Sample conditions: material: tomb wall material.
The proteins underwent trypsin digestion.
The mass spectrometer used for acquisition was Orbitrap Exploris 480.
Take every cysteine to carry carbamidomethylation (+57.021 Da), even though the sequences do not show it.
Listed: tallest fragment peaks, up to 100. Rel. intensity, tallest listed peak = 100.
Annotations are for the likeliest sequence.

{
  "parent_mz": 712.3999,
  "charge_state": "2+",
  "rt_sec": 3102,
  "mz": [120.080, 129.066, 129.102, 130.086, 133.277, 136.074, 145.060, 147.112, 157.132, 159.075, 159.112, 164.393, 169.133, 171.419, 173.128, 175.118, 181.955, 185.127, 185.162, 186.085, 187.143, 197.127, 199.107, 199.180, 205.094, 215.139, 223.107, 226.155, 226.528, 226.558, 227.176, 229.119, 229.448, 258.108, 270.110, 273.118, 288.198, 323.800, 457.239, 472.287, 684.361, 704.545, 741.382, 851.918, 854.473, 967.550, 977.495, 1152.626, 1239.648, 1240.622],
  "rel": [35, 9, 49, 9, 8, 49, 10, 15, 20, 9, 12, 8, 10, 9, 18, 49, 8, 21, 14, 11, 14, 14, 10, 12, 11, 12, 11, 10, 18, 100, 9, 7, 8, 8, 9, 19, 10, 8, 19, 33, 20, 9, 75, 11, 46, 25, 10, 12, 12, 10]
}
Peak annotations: {"y1": 175.118, "y4": 472.287, "y6": 684.361, "y7": 741.382, "y8": 854.473, "y9": 967.550, "y11": 1152.626, "y12": 1239.648, "b2": 185.127, "b5": 457.239, "a2": 157.132, "int(SGQ)": 273.118}
Suggested sequence: IASGQLLGPDTPVR (confidence 0.99)
Mods: none
Calculated monoisotopic mass: 1422.7831 Da
Explained intensity: 37%
Bond coverage: 8 of 13
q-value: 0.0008
Measured neutral mass: 1422.785 Da
Order taken from the database: I1-A2, G4-Q5, P9-D10, T11-V13